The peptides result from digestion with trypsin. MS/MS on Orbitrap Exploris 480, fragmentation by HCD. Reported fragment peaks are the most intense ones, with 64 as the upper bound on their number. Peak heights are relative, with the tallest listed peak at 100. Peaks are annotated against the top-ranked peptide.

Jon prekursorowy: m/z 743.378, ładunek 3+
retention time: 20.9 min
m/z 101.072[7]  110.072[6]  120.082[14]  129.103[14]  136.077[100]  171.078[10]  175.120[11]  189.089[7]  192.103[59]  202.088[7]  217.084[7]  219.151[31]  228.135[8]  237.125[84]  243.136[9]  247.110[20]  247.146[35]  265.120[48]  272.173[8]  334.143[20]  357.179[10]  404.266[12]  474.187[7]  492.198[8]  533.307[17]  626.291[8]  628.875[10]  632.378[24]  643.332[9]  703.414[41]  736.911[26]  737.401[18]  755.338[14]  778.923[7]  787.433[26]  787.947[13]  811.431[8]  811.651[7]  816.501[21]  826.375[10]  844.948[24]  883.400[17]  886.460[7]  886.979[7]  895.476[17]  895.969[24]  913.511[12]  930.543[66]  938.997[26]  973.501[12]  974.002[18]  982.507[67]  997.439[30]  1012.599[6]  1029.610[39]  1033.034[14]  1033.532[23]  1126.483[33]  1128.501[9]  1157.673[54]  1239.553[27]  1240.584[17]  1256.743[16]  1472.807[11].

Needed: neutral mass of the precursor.
Taking the proton mass 1.00728 off the m/z and then multiplying by 3 gives 2227.112 Da.

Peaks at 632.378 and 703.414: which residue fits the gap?
The residue mass of alanine (A) is 71.037, which matches the gap of 71.036.

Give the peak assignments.
y1 +R (175.120), y3 +KT (404.266), y4 +E (533.307), y5 +V (632.378), y6 +A (703.414), y7 +L (816.501), y8 +N (930.543), y9 +V (1029.610), y10 +Q (1157.673), y11 +V (1256.743), y11++ (628.875), y13 +SE (1472.807), y13++ (736.911), y14++ +T (787.433), y15++ +D (844.948), y16++ +T (895.476), y17++ +S (938.997), y18++ +S (982.507), y19++ +T (1033.034), b2 +YT (265.120), y8-NH3 (913.511), y14-NH3++ (778.923), y18-H2O++ (973.501), y18-NH3++ (974.002), b2-H2O (247.110), b3-H2O (334.143), a2 (237.125), internal-TS-H2O (171.078), internal-TS (189.089), internal-TD (217.084), internal-VQ (228.135), internal-EVQ (357.179), immonium Q (101.072), immonium Y (136.077), y19++ isotope (1033.532)

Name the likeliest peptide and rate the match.
YTSSTDTSEVQVNLAVEKTR - firm
Probable co-eluting peptide: FVIENGAENYSSR (2+, m/z 743.35): b2 (247.146), y5 (626.291), y6 (755.338), y7 (826.375), y8 (883.400), y9 (997.439), y10 (1126.483)